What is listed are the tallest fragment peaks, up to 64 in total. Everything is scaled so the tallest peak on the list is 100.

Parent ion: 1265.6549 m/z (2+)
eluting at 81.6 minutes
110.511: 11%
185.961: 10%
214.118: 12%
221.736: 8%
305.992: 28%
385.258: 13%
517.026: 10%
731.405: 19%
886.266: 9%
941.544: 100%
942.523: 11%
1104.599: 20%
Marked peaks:
385.258 → y3+
731.405 → y7+
941.544 → y9+
1104.599 → y10+
214.118 → b2+
Suggested sequence: VNLNANNLNVNM[+15.9949]VYPISSTAPIR (60%)
Observed mass: 2529.295 Da

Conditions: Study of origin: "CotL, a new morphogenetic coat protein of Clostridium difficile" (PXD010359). The material is from Clostridioides difficile 630. Conditions of this sample: strain: 630; material: spores; extract: total spore proteins, urea 8 M. Digestion of the proteins employed trypsin. Which instrument and fragmentation? Q Exactive HF and HCD.